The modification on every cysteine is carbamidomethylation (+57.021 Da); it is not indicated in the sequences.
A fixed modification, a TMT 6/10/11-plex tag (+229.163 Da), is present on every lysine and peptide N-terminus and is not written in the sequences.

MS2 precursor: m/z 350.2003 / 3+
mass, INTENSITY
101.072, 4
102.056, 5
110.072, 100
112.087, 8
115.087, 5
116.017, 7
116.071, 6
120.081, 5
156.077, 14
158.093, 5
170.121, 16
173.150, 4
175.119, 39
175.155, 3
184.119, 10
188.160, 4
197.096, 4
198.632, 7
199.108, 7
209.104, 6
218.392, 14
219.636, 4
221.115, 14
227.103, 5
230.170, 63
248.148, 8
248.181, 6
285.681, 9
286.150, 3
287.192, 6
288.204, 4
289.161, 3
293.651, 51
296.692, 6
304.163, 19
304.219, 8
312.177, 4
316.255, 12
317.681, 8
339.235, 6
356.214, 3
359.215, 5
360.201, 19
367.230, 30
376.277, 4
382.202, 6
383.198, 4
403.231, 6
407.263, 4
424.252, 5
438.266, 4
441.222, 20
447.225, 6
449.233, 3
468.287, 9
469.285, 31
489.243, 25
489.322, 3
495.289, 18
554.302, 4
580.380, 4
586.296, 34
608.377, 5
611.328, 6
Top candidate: HAGLHER
Confidence: 0.98
Modifications: only the fixed ones
Theoretical neutral mass: 1047.5777 Da
Error: +1.3 ppm
Cleavages seen: 6 of 6
Organism: Rattus norvegicus
Precursor neutral mass: 1047.579 Da
Order not shown by the fragments: none
Interpreted peaks:
- H immonium, 110.07
- intact tag, 230.17
- y1, 175.12
- b1, 367.23
- y3, 441.22
- y2, 304.16
- b3, 495.29
- y3++, 221.12
- b1++, 184.12
- R-NH3 immonium, 112.09
- b3++, 248.15
- y5, 611.33
- a1, 339.24
- y1-NH3, 158.09
- b4, 608.38
- E immonium, 102.06
- a4, 580.38
- y4, 554.30
- b2++, 219.64
- b2, 438.27
- y2-H2O, 286.15

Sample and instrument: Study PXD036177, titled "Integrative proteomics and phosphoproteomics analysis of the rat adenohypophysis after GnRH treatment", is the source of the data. The biological material was derived from Rattus norvegicus. The sample was digested using trypsin. Acquisition: HCD on Q Exactive HF.